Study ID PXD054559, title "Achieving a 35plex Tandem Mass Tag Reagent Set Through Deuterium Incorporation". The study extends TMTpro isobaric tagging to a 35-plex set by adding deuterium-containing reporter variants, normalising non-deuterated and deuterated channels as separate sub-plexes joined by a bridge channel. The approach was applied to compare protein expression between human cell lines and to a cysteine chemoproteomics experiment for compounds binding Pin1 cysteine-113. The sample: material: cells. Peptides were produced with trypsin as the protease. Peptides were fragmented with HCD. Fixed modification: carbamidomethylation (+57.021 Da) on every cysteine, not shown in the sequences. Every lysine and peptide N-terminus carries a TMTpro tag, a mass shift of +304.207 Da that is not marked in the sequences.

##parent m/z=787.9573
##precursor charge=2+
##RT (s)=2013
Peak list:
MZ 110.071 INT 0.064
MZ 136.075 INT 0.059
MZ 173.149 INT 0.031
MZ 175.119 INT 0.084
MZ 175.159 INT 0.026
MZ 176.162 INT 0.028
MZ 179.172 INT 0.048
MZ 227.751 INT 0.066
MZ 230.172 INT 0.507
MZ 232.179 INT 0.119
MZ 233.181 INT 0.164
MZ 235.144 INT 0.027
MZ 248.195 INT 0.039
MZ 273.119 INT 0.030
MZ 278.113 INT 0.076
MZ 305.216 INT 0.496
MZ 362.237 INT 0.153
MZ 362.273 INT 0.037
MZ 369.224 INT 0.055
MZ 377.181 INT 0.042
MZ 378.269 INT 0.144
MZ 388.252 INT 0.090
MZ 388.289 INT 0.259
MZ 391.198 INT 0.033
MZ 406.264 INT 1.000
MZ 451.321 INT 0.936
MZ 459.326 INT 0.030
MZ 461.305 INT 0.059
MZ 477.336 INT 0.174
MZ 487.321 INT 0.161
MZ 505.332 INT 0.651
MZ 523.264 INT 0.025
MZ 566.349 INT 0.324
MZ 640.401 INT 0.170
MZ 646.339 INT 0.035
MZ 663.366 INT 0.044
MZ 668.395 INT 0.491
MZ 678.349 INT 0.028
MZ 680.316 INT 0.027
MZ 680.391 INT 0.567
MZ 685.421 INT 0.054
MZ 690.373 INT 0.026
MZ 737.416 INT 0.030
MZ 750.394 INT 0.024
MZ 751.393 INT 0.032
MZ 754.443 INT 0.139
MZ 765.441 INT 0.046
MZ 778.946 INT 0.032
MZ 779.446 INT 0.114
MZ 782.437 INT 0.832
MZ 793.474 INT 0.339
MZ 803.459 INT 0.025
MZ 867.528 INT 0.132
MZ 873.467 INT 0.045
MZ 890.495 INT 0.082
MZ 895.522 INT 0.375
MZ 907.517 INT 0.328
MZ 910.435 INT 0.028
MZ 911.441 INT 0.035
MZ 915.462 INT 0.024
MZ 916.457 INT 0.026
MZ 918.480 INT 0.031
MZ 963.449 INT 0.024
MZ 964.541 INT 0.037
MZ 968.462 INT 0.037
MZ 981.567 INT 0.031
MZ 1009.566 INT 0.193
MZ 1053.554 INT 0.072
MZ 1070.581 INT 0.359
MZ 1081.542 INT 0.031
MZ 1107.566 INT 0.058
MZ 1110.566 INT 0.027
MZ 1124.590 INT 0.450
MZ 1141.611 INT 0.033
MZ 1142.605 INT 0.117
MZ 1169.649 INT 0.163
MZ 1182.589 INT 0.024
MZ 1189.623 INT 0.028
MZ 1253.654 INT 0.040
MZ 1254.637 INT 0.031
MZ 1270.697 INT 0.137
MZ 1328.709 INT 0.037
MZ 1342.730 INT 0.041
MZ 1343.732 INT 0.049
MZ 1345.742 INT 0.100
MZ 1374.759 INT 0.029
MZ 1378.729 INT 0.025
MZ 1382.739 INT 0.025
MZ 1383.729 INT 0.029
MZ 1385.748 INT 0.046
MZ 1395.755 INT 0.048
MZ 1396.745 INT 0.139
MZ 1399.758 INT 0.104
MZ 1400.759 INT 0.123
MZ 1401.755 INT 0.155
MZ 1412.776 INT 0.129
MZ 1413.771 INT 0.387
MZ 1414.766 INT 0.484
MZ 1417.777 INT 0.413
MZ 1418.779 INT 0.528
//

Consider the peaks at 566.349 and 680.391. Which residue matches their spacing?
Measured gap 114.042 versus residue mass 114.043: a match to asparagine (N).

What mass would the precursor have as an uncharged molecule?
The m/z less the proton mass (1.00728), all multiplied by 2, is 1573.900 Da.

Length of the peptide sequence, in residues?
Peptide length = 8 residues.

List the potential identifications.
TVYNLNDK
Certainty: 99%
Lower-ranked matches: none

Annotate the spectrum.
451.321 = y1+, 566.349 = y2+, 680.391 = y3+, 793.474 = y4+, 907.517 = y5+, 1070.581 = y6+, 1169.649 = y7+, 406.264 = b1+, 505.332 = b2+, 668.395 = b3+, 782.437 = b4+, 895.522 = b5+, 1009.566 = b6+, 1124.590 = b7+, 663.366 = y3-NH3+, 890.495 = y5-NH3+, 1053.554 = y6-NH3+, 487.321 = b2-H2O+, 1107.566 = b7-NH3+, 378.269 = a1+, 477.336 = a2+, 640.401 = a3+, 754.443 = a4+, 867.528 = a5+, 981.567 = a6+, 778.946 = parent-H2O++, 779.446 = parent-NH3++, 278.113 = internal YN, 377.181 = internal VYN, 391.198 = internal YNL, 136.075 = immonium Y, 305.216 = whole tag